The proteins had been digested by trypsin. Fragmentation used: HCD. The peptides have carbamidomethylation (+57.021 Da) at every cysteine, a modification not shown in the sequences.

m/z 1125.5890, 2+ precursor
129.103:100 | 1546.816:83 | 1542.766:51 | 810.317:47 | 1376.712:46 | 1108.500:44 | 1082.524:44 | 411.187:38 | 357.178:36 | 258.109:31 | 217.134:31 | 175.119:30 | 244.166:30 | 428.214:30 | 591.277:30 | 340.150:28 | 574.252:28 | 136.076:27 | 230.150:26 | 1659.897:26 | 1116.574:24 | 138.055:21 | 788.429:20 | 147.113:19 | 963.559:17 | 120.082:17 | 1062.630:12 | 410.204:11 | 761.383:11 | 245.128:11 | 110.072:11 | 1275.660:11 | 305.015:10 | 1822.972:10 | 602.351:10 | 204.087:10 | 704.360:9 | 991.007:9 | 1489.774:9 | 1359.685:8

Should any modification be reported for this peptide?
The answer is no.

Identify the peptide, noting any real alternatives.
QEVAYIGITSSDVVWETKPK
Confidence: near certain

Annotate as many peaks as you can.
147.113 is y1+ | 244.166 is y2+ | 602.351 is y5+ | 788.429 is y6+ | 1275.660 is y11+ | 1376.712 is y12+ | 1546.816 is y14+ | 1659.897 is y15+ | 1822.972 is y16+ | 258.109 is b2+ | 357.178 is b3+ | 428.214 is b4+ | 591.277 is b5+ | 704.360 is b6+ | 761.383 is b7+ | 129.103 is y1-H2O+ | 1359.685 is y12-NH3+ | 340.150 is b3-NH3+ | 410.204 is b4-H2O+ | 411.187 is b4-NH3+ | 574.252 is b5-NH3+ | 1116.574 is p-H2O++ | 230.150 is internal TK | 136.076 is Imm-Y

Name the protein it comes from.
Intermembrane lipid transfer protein VPS13A (VPS13A, Q96RL7), residues 2542 to 2561.

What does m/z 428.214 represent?
That's b4+ at m/z 428.214, in other words the first 4 residues (QEVA), charge 1+.